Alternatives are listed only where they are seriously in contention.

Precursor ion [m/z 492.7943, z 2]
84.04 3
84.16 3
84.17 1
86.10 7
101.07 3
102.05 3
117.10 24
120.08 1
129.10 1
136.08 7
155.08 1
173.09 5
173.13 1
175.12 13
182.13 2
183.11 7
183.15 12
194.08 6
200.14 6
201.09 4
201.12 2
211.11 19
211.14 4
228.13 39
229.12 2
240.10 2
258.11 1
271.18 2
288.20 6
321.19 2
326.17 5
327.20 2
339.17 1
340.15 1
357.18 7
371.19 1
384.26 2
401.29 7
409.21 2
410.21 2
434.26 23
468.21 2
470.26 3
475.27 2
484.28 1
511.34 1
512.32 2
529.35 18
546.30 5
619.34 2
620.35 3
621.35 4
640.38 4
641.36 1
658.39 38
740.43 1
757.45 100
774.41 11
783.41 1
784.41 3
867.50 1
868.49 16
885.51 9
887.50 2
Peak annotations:
175.12	y1
288.20	y2
401.29	y3
529.35	y4
658.39	y5
757.45	y6
885.51	y7
228.13	b2
327.20	b3
271.18	y2-NH3
384.26	y3-NH3
511.34	y4-H2O
512.32	y4-NH3
640.38	y5-H2O
641.36	y5-NH3
321.19	y5-NH3^2
740.43	y6-NH3
867.50	y7-H2O
868.49	y7-NH3
434.26	y7-H2O^2
211.11	b2-NH3
200.14	a2
484.28	prec-NH3^2
201.12	internal VE-CO
229.12	internal VE
240.10	internal EQ-H2O
258.11	internal EQ
339.17	internal QVE-H2O
357.18	internal QVE
371.19	internal EQL
470.26	internal VEQL
84.04	E-H2O immonium
86.10	L/I immonium
101.07	Q immonium
102.05	E immonium
Interpretation: VQVEQLIR
Match confidence: 0.99
Calculated mass: 983.5764 Da
Precursor mass error: -2.4 ppm
Bond coverage: 7 of 7
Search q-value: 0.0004
Observed mass: 983.574 Da

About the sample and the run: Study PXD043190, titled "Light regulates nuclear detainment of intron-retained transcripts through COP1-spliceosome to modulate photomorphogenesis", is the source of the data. The sample comes from Arabidopsis thaliana. Proteolysis was carried out with trypsin. The instrument in this experiment was Orbitrap Fusion; ions were fragmented by HCD.